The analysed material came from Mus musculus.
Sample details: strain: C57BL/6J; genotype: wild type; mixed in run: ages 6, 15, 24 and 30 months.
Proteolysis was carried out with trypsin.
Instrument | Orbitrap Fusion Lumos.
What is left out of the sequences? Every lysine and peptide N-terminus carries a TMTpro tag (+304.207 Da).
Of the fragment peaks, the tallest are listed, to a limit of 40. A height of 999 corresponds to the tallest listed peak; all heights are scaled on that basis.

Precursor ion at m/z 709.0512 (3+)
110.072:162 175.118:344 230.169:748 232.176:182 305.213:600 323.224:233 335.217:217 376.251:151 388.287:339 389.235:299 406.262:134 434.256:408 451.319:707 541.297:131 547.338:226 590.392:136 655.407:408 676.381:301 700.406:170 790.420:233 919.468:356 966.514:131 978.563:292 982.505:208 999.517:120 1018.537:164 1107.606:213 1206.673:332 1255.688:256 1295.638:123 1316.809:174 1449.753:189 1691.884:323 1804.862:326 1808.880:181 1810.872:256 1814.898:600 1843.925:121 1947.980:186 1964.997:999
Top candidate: ELENEVENEQKR
Confidence: very strong, 99%
Modifications: only the fixed ones; Molecular formula: C77[13C]14H151N21[15N]4O32; Theoretical neutral mass: 2124.1308 Da; Precursor error: +0.5 ppm; Intensity explained: 36%; Bond coverage: 8 of 11; Neutral mass: 2124.132 Da
Fragment assignments: y1 = 175.118, y5 = 978.563, y6 = 1107.606, y7 = 1206.673, y9 = 1449.753, y11 = 1691.884, b1 = 434.256, b2 = 547.338, b3 = 676.381, b4 = 790.420, b5 = 919.468, b6 = 1018.537, y2-17 = 590.392, a1 = 406.262, whole tag = 305.213